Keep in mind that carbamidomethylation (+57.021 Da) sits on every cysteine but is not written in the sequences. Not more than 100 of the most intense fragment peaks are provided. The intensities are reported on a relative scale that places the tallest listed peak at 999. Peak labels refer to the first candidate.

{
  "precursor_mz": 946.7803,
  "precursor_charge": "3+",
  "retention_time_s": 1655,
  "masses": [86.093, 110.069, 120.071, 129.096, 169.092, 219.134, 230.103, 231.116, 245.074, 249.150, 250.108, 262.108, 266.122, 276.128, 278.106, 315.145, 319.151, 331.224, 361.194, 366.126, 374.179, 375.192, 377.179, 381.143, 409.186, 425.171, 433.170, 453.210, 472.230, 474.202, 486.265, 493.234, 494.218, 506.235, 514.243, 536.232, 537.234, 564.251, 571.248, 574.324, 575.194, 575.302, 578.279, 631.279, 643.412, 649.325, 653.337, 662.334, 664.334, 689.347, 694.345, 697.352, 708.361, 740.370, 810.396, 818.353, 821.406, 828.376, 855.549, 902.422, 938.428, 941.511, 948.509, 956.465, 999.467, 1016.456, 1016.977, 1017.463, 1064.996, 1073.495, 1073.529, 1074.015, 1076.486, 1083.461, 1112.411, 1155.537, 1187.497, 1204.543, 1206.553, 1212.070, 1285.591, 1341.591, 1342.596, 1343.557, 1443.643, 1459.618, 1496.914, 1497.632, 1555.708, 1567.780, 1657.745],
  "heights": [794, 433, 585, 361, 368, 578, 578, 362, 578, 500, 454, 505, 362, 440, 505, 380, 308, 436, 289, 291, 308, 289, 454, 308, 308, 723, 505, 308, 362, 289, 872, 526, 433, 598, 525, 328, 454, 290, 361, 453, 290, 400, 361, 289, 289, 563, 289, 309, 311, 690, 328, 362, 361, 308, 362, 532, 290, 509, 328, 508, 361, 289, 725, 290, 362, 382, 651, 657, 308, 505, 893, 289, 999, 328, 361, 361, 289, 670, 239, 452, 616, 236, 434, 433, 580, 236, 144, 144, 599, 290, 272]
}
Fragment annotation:
574.324 y5+
689.347 y6+ +D
1076.486 y9+ +EEE
1204.543 y10+ +Q
1341.591 y11+ +H
828.376 y14++ +VNT
1016.456 y17++ +TQF
694.345 b6+
1187.497 y10-NH3+
110.069 imm. H
Match: VGIFNYITQFVNTHQEEEDENALK (prob. 90%)
PTMs: none
Calculated monoisotopic mass: 2837.3508 Da
Bonds covered: 8 of 23
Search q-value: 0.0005
Order taken from the database: V1-Y6, T8-F10, V11-T13, E20-K24

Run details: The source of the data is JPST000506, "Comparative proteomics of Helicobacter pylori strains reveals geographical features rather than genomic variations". The sample: organism: Helicobacter pylori. Cleavage enzyme: trypsin.